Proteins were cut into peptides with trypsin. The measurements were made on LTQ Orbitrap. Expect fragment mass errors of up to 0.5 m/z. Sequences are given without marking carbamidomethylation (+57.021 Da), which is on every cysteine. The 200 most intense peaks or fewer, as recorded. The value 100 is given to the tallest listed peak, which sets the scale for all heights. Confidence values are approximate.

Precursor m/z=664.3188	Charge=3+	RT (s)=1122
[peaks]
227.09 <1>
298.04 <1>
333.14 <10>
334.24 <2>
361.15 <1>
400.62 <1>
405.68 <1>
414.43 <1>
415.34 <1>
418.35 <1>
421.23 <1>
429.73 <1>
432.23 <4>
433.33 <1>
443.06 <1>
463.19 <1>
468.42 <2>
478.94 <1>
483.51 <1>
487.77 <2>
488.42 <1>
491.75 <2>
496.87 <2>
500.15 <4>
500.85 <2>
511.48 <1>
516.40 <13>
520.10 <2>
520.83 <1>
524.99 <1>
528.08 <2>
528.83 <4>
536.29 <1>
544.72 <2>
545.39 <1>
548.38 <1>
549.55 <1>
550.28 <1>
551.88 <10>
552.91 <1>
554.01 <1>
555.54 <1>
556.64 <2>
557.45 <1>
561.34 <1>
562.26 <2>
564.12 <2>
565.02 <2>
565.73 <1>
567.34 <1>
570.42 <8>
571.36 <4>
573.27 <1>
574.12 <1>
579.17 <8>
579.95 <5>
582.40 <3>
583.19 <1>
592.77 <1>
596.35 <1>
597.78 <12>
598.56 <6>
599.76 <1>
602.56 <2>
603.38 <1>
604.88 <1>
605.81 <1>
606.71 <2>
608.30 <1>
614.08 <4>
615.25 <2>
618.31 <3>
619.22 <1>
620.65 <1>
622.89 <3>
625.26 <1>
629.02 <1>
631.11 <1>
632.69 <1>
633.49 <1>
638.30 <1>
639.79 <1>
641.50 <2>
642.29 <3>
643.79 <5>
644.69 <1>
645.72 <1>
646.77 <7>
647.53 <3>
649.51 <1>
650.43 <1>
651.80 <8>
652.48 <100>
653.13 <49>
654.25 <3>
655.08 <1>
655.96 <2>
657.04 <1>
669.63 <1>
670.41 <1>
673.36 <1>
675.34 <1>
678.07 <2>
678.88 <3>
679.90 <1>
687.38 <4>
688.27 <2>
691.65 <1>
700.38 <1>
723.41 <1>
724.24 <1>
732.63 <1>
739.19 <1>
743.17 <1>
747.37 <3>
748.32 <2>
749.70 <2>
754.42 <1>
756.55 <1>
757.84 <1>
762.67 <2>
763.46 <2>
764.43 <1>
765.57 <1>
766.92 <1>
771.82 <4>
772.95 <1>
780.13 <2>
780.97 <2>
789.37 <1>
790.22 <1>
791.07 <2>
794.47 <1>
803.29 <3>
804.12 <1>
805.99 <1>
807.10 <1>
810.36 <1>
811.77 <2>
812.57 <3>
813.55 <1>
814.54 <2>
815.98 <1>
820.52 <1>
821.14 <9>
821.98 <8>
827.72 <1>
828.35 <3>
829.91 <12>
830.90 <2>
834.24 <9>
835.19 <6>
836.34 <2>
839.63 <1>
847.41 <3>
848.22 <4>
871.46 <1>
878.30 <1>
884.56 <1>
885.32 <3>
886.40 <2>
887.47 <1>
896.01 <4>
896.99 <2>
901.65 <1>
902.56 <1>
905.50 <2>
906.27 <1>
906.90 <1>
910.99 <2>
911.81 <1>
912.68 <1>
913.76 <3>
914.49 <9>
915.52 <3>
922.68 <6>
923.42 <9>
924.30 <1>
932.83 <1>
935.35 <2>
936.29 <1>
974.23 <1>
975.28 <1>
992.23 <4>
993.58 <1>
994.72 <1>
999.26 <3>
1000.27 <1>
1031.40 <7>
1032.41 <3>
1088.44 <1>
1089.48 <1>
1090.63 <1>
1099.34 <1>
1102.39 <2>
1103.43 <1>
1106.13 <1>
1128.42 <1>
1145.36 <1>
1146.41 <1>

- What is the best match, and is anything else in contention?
  KAVNDNWGNGTSEWVWK, confident

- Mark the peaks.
  y2 333.14, y3 432.23, y4 618.31, y5 747.37, y6 834.24, y7 935.35, y8 2+ 496.87, y10 2+ 582.40, b6 642.29, b7 828.35, b8 885.32, b10 2+ 528.83, b11 2+ 579.17, b12 2+ 622.89, b13 2+ 687.38, b15 2+ 829.91, b15-H2O 2+ 821.14, y3 isotope 433.33, y4 isotope 619.22, y5 isotope 748.32, y6 isotope 835.19, b8 isotope 886.40, y7 isotope 936.29

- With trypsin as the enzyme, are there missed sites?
  It contains 1, located after K1.

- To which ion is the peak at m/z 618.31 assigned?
  The ion y4 gives the peak at m/z 618.31; it corresponds to the last 4 residues (WVWK), charge 1+.